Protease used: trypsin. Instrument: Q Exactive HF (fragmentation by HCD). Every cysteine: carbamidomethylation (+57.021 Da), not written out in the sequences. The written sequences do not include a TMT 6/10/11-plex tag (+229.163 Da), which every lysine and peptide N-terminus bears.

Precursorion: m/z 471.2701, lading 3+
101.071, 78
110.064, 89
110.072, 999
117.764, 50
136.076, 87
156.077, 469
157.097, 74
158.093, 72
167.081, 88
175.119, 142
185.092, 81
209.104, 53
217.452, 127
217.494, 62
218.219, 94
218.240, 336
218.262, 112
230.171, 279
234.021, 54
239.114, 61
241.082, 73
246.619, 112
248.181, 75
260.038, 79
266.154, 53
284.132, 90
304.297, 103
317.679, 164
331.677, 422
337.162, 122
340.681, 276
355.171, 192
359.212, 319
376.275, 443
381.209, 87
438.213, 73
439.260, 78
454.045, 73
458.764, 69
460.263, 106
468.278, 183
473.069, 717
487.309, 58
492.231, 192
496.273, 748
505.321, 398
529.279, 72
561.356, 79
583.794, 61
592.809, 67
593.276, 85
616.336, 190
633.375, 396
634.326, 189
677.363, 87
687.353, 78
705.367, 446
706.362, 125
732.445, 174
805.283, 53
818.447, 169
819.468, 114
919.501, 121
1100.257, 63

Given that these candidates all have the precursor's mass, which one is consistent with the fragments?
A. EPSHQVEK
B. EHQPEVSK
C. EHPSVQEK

The answer is C, EHPSVQEK.

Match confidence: 0.99
Fragment annotation: imm(Q) (101.071), imm(H) (110.072), internal PS-CO (157.097), internal PS-H2O (167.081), internal PS (185.092), whole tag (230.171), b4-H2O++ (331.677), b4++ (340.681), b1 (359.212), y1 (376.275), b5-H2O++ (381.209), y6++ (458.764), a2 (468.278), y2-H2O (487.309), b2 (496.273), y2 (505.321), y3 (633.375), y4 (732.445), y5 (819.468)